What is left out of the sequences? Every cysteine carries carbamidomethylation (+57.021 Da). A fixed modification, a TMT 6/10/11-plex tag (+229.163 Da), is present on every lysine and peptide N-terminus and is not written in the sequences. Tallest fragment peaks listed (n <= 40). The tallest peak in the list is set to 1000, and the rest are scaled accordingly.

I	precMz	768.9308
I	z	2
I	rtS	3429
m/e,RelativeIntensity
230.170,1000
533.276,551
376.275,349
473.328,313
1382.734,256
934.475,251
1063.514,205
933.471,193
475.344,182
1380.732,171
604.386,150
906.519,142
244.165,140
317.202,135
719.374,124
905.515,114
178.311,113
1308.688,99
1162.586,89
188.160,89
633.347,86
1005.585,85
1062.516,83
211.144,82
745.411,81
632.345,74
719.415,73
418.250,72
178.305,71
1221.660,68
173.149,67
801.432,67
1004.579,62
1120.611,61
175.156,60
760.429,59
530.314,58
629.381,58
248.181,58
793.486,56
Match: STDVSVDEVK
Certainty: 0.99
Mods: only the fixed ones; Monoisotopic mass: 1535.8448 Da; Precursor mass error: +1.4 ppm; Bond coverage: 9 of 9; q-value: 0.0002; Organism: Mus musculus; Neutral mass: 1535.847 Da; Termini: one end was not made by the enzyme; Stretches of unproven order: none
Interpreted peaks: y1+ at 376.275, y2+ at 475.344, y3+ at 604.386, y4+ at 719.415, y6+ at 905.515, y7+ at 1004.579, b1+ at 317.202, b2+ at 418.250, b3+ at 533.276, b4+ at 632.345, b5+ at 719.374, b7+ at 933.471, b8+ at 1062.516, intact tag at 230.170

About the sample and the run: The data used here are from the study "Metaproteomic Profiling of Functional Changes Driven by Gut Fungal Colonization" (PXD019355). Source species: Mus musculus. Gnotobiotic mice were colonized with a bacterial consortium, a fungal consortium, both, or kept germ-free to study how gut fungi change the host proteome. Jejunal tissue was analysed with TMT 6-plex labelling, with several samples mixed in each run. Recorded for this sample: material: jejunal tissue. Protein digestion was performed with trypsin. Fragmentation was carried out by HCD, with Orbitrap Fusion Lumos as the instrument.